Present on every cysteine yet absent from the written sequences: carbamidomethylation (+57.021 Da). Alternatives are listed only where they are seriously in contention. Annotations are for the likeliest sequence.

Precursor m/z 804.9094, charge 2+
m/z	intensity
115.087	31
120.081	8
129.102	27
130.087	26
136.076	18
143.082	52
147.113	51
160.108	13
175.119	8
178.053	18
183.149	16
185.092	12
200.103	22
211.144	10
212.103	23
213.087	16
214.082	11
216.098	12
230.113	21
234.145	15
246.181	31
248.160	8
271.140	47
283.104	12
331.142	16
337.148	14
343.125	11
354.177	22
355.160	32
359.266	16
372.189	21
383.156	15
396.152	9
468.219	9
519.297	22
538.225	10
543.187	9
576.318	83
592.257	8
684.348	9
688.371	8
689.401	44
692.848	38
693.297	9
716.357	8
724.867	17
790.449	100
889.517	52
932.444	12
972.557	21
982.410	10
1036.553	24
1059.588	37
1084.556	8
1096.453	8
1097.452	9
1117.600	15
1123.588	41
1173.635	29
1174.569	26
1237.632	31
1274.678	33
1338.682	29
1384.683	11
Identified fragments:
147.113: y(1)
246.181: y(2)
359.266: y(3)
519.297: y(4)
576.318: y(5)
689.401: y(6)
790.449: y(7)
889.517: y(8)
1036.553: y(9)
1123.588: y(10)
1237.632: y(11)
1338.682: y(12)
143.082: b(2)
271.140: b(3)
372.189: b(4)
129.102: y(1)-H2O
130.087: y(1)-NH3
972.557: y(9)-CH4SO
1059.588: y(10)-CH4SO
1173.635: y(11)-CH4SO
1274.678: y(12)-CH4SO
724.867: y(13)-H2O++
354.177: b(4)-H2O
355.160: b(4)-NH3
468.219: b(5)-H2O
115.087: a(2)
200.103: internal AQ
212.103: internal QT-H2O
216.098: internal TN
230.113: internal QT
331.142: internal LGC
Best hit: AAQTNSM[Oxidation]VTLGCLVK
Reliability: 99%
Close rivals: nothing close
Modified residues: oxidation on M7
Molecular formula: C66H117N19O23S2
Bond coverage: 13 of 14
Order taken from the database: none

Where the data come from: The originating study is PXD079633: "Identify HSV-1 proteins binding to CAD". Material from Homo sapiens was analysed. The study asks which herpes simplex virus 1 proteins bind the host enzyme CAD, which HSV-1 activates to drive pyrimidine synthesis and RelA deamidation. HEK293T cells expressing Flag-tagged CAD were infected with HSV-1, and CAD complexes were pulled down with anti-Flag beads (IgG beads as control) for LC-MS/MS identification of interacting proteins. Recorded for this sample: strain: HEK293T; material: cell lysate; genotype: overexpression of Flag-tagged CAD; treatment: HSV-1 infection. The peptides result from digestion with trypsin. Instrument: Q Exactive; fragmentation: HCD.